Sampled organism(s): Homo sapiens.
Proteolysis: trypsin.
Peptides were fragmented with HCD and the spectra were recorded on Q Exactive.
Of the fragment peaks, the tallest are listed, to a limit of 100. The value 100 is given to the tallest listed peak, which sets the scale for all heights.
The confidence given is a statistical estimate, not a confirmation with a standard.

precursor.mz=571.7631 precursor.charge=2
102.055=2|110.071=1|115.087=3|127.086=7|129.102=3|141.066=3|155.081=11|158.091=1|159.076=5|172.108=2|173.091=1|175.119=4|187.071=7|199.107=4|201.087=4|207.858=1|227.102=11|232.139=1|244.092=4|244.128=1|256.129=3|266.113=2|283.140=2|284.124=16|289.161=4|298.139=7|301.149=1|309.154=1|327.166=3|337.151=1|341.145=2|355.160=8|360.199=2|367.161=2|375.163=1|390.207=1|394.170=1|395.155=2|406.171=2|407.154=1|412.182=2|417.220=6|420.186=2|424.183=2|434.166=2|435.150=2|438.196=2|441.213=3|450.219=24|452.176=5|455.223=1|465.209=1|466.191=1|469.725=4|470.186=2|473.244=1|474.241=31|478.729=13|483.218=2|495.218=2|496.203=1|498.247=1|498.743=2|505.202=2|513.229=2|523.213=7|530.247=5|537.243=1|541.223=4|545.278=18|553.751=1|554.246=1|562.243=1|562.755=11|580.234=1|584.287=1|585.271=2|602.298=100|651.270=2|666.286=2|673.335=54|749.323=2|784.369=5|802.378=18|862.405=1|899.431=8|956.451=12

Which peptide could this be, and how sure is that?
1) GEGPEAGAGGAGGR (near certain, 99%)

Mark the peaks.
102.055 [imm(E)] | 127.086 [GP-CO internal] | 155.081 [GP internal] | 158.091 [y1-NH3] | 159.076 [a2] | 173.091 [EA-CO internal] | 175.119 [y1] | 187.071 [b2] | 199.107 [PE-CO internal] | 201.087 [EA internal] | 227.102 [PE internal] | 232.139 [y2] | 244.092 [b3] | 266.113 [EGP-H2O internal] | 284.124 [EGP internal] | 289.161 [y3] | 298.139 [PEA internal] | 341.145 [b4] | 355.160 [GPEA internal] | 360.199 [y4] | 417.220 [y5] | 441.213 [y11-H2O 2+] | 450.219 [y11 2+] | 452.176 [b5-H2O] | 469.725 [y12-H2O 2+] | 470.186 [b5] | 474.241 [y6] | 478.729 [y12 2+] | 483.218 [PEAGAG internal] | 513.229 [a6] | 523.213 [b6-H2O] | 541.223 [b6] | 545.278 [y7] | 562.755 [p-H2O 2+] | 580.234 [b7-H2O] | 585.271 [y8-NH3] | 602.298 [y8] | 651.270 [b8-H2O] | 673.335 [y9] | 784.369 [y10-H2O] | 802.378 [y10] | 899.431 [y11] | 956.451 [y12]

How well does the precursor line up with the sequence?
The m/z should be 571.7629 in theory, so the error is +0.4 ppm.

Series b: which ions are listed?
b2, b3, b4, b5 and b6.

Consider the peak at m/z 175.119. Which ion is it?
The ion y1 gives the peak at m/z 175.119; it corresponds to the last residue (R), charge 1+.

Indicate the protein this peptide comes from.
Isoform 2 of Extended synaptotagmin-2 (ESYT2, A0FGR8-2), residues 54 to 67.